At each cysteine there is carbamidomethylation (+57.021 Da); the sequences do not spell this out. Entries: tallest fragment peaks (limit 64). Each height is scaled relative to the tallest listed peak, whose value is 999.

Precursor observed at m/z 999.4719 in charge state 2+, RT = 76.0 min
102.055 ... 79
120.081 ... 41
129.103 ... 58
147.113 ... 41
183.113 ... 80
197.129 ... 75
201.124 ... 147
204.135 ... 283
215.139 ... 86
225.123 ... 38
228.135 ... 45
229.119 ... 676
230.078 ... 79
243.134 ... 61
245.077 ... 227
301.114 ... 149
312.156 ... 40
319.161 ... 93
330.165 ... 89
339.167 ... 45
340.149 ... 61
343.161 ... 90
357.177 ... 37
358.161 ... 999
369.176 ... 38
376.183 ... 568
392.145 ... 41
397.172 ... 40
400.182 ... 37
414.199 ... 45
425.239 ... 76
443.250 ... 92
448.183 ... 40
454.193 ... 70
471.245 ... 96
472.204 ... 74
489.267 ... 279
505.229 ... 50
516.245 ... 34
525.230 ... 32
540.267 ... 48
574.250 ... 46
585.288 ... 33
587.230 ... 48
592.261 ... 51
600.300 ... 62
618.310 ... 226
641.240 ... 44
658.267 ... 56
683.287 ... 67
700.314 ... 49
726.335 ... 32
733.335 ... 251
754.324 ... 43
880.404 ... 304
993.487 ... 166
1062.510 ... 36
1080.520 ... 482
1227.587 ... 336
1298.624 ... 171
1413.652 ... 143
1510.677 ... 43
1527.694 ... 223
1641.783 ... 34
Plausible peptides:
  LDEINDAFSLFDEIGDGK, very strong, 99%
Calculated monoisotopic mass: 1996.9266 Da; Matched intensity: 89%; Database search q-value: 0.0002; Protein match: Myosin-2 essential light chain-like (LOC116306524, A0A6P8J4P7); Protein positions: 9-26; Order taken from the database: L1-D2
Marked peaks:
mz,ion
358.161,b3
229.119,b2
376.183,y4
1080.520,y10
1227.587,y11
880.404,y8
204.135,y2
489.267,y5
733.335,y7
245.077,int. DE
618.310,y6
1527.694,y14
1298.624,y12
993.487,y9
301.114,int. NDA
201.124,a2
1413.652,y13
471.245,b4
319.161,y3
443.250,a4
343.161,int. IND
330.165,a3
215.139,int. EI-CO
230.078,int. ND
102.055,immonium E
472.204,int. DEIN
683.287,b6-NH3
600.300,y6-H2O
340.149,b3-H2O
243.134,int. EI
129.103,y1-H2O
505.229,int. LFDE
700.314,b6
228.135,int. IN
339.167,int. EIN-H2O
414.199,int. INDA
1510.677,y14-NH3
754.324,b7-NH3
147.113,y1
120.081,immonium F
392.145,int. FDE
448.183,int. NDAF
225.123,int. EI-H2O
357.177,int. EIN
1062.510,y10-H2O
585.288,b5

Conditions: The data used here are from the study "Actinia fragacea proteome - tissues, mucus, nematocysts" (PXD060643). The sample analysed here came from Actinia fragacea. Sample details: extract: SDT buffer protein extract, trypsin digest. Protease used: trypsin. Instrument = Q Exactive HF; fragmentation = HCD.